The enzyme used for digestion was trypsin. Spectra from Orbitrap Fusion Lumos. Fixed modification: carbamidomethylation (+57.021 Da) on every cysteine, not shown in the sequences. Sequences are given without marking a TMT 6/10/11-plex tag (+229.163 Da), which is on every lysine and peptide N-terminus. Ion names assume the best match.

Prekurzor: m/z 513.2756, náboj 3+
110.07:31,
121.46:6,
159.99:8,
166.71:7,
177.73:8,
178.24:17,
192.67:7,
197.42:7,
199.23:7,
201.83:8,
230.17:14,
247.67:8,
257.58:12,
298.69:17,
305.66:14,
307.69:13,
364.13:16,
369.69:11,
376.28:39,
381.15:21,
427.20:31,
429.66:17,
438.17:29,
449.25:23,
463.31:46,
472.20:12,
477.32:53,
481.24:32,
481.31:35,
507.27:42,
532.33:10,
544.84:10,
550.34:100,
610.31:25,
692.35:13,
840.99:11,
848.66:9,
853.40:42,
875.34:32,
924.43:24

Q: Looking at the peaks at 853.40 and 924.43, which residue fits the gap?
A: Observed difference: 71.03. Matching residue: alanine (A). Residue mass: 71.04.

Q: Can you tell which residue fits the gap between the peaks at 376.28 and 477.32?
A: The peaks are 101.04 apart, matching threonine (T) with residue mass 101.05.

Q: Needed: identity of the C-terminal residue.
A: Residue: lysine (K).

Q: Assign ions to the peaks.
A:
- immonium H, 110.07
- cleaved tag, 230.17
- y3-H2O^2, 298.69
- b4^2, 305.66
- y3^2, 307.69
- b5^2, 369.69
- y1, 376.28
- b6^2, 427.20
- y2, 477.32
- prec-H2O^3, 507.27
- b4, 610.31
- b6, 853.40
- b7, 924.43

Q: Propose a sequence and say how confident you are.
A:
1) HGADQDAHTK [99%]